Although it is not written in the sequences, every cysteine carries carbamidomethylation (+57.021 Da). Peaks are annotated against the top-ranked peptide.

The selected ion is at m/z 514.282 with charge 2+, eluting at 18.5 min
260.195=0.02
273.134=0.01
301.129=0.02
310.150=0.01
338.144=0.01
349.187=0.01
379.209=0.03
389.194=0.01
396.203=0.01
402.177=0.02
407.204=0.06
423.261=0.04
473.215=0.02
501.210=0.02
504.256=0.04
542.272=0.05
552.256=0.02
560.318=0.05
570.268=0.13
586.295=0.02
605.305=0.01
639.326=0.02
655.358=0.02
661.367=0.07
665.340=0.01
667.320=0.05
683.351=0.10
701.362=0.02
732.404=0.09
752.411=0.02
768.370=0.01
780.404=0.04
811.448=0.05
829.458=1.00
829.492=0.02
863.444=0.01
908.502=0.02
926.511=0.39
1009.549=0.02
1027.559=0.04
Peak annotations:
y2 260.195
y3 423.261
y4 560.318
y5 661.367
y6 732.404
y7 829.458
y8 926.511
b6 605.305
b7 768.370
y7-H2O 811.448
y8-H2O 908.502
b4-H2O 349.187
b8-H2O 863.444
parent 1027.559
internal HY-CO 273.134
internal HY 301.129
internal ATH 310.150
internal THY 402.177
internal PATH 407.204
internal ATHY 473.215
internal PPATH 504.256
internal PATHY 570.268
internal PPATHY 667.320
internal PATHYL 683.351
Shortlist:
1. TPPATHYLK - confident
Mods: none
Elemental formula: C48H74N12O13
Theoretical neutral mass: 1026.5498 Da
Share of listed intensity explained: 87%
Backbone bonds with an ion: 7 of 8
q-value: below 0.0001
From protein: Large ribosomal subunit protein uL11 (rplK, B8H0P4)
Residues: 73-81
Observed mass: 1026.549 Da
Order taken from the database: L8-K9

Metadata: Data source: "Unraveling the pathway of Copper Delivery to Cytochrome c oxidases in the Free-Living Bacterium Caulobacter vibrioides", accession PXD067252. In terms of species, the sample is from Caulobacter vibrioides NA1000. The sample: strain: NA1000; material: whole cells. The proteins had been digested by trypsin. Note that the instrument was timsTOF Pro.